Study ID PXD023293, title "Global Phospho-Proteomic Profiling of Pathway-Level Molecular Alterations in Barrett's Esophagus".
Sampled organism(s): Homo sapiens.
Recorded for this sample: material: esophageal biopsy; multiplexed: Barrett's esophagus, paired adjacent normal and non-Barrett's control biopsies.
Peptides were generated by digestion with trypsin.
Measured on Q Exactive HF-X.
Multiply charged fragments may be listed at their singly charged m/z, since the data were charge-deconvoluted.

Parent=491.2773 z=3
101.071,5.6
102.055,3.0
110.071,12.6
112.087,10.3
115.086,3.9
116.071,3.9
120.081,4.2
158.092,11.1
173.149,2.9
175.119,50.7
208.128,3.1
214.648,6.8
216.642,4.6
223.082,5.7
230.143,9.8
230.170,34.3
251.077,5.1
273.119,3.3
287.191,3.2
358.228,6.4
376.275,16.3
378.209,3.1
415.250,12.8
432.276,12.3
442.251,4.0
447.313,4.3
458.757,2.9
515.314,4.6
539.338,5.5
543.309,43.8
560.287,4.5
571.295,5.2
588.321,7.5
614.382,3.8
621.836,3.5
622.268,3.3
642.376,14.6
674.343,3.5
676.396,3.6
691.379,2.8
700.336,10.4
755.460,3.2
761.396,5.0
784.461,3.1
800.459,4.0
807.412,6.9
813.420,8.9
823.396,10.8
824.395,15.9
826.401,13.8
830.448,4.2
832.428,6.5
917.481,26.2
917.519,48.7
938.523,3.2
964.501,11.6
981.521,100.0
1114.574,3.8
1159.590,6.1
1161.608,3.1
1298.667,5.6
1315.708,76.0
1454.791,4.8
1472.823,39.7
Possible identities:
#1 (+229.16)-GQQVIEEQRR, very strong, 99%
Theoretical neutral mass: 1470.8106 Da
Intensity explained: 32%
Backbone bonds with an ion: 8 of 9
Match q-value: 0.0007
Neutral mass: 1470.810 Da
Peak annotations:
101.071,5.6 [imm. Q]
102.055,3.0 [imm. E]
110.071,12.6 [?]
112.087,10.3 [imm. R-NH3]
115.086,3.9 [?]
116.071,3.9 [?]
120.081,4.2 [?]
158.092,11.1 [y1-NH3]
173.149,2.9 [?]
175.119,50.7 [y1]
208.128,3.1 [?]
214.648,6.8 [?]
216.642,4.6 [?]
223.082,5.7 [?]
230.143,9.8 [y3++]
230.170,34.3 [whole tag]
251.077,5.1 [?]
273.119,3.3 [?]
287.191,3.2 [b1]
358.228,6.4 [?]
376.275,16.3 [?]
378.209,3.1 [?]
415.250,12.8 [b2]
432.276,12.3 [?]
442.251,4.0 [y3-NH3]
447.313,4.3 [?]
458.757,2.9 [?]
515.314,4.6 [a3]
539.338,5.5 [?]
543.309,43.8 [b3]
560.287,4.5 [?]
571.295,5.2 [y4-NH3]
588.321,7.5 [y4]
614.382,3.8 [a4]
621.836,3.5 [?]
622.268,3.3 [?]
642.376,14.6 [b4]
674.343,3.5 [?]
676.396,3.6 [?]
691.379,2.8 [?]
700.336,10.4 [y5-NH3]
755.460,3.2 [b5]
761.396,5.0 [?]
784.461,3.1 [?]
800.459,4.0 [?]
807.412,6.9 [?]
813.420,8.9 [y6-NH3]
823.396,10.8 [?]
824.395,15.9 [?]
826.401,13.8 [?]
830.448,4.2 [y6]
832.428,6.5 [?]
917.481,26.2 [?]
917.519,48.7 [?]
938.523,3.2 [?]
964.501,11.6 [?]
981.521,100.0 [?]
1114.574,3.8 [?]
1159.590,6.1 [?]
1161.608,3.1 [?]
1298.667,5.6 [?]
1315.708,76.0 [?]
1454.791,4.8 [?]
1472.823,39.7 [?]